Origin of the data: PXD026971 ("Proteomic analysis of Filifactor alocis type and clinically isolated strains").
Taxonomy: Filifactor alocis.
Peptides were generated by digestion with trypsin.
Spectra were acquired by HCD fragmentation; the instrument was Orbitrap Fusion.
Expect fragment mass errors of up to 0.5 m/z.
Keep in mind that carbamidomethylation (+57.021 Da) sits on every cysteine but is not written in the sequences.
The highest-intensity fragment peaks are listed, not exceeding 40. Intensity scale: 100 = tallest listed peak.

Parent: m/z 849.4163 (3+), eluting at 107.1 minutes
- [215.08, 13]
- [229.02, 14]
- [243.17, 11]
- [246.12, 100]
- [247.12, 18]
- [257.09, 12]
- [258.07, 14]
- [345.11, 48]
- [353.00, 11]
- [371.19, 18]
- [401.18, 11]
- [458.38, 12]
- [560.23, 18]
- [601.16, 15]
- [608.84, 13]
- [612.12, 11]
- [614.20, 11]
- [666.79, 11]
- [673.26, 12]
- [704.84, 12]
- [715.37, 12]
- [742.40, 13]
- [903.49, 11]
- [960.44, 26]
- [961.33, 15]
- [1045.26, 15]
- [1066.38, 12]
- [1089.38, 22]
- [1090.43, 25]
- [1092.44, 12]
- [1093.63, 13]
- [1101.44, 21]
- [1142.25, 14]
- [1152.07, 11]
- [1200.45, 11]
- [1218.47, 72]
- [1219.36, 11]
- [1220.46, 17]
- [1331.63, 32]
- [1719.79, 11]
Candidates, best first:
#1 MNVLEQIQQMIEEGTLEEFHK | confident, 99%
Mods: none; Elemental formula: C110H176N28O37S2; Monoisotopic mass: 2545.2193 Da; Mass error: +3.1 ppm; Bonds covered: 11 of 20; Protein match: Uncharacterized protein (HMPREF0389_01032, D6GQQ7); Position in protein: 1-21; Organism: Filifactor alocis; Observed mass: 2545.227 Da
Peak labels:
m/z 560.23: y4
m/z 903.49: y7
m/z 960.44: y8
m/z 1089.38: y9
m/z 1218.47: y10
m/z 1331.63: y11
m/z 666.79: y11^2+
m/z 1045.26: y17^2+
m/z 1101.44: y18^2+
m/z 246.12: b2
m/z 345.11: b3
m/z 715.37: b6
m/z 1200.45: b20^2+
m/z 1142.25: y19-H2O^2+
m/z 229.02: b2-NH3
m/z 961.33: y8 isotope
m/z 1219.36: y10 isotope